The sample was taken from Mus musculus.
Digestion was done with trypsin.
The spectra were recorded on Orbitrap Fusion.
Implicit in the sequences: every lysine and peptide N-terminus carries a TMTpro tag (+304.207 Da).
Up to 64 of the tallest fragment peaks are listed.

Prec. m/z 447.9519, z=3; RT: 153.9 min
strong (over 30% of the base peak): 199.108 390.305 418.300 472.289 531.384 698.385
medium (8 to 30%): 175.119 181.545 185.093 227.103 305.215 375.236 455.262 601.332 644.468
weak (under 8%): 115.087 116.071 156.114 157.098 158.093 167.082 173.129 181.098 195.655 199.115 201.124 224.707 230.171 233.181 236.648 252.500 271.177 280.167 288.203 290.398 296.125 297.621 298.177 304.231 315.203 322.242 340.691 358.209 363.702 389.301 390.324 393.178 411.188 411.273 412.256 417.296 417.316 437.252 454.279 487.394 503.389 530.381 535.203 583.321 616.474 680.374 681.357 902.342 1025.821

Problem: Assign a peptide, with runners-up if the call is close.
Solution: ILLPEPSIR, probability 0.99

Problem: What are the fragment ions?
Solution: 157.098 (int PS-CO) | 158.093 (y1-NH3) | 167.082 (int PS-H2O) | 173.129 (int SI-CO) | 175.119 (y1) | 185.093 (int PS) | 199.108 (int PE-CO) | 201.124 (int SI) | 227.103 (int PE) | 236.648 (y4²⁺) | 271.177 (y2-NH3) | 280.167 (int PSI-H2O) | 288.203 (y2) | 298.177 (int PSI) | 305.215 (intact tag) | 340.691 (y6-H2O²⁺) | 358.209 (y3-NH3) | 375.236 (y3) | 390.305 (a1) | 411.188 (int PEPS) | 418.300 (b1) | 454.279 (y4-H2O) | 455.262 (y4-NH3) | 472.289 (y4) | 503.389 (a2) | 531.384 (b2) | 583.321 (y5-H2O) | 601.332 (y5) | 616.474 (a3) | 644.468 (b3) | 680.374 (y6-H2O) | 681.357 (y6-NH3) | 698.385 (y6)

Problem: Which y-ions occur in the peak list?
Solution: y1, y2, y3, y4, y5 and y6.

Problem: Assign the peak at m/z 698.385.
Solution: The peak at m/z 698.385 is the ion y6, which here means the last 6 residues (PEPSIR), charge 1+.

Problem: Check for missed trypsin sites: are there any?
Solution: Zero missed sites.

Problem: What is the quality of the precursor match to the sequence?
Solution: Expected m/z 447.9524; deviation -1.0 ppm.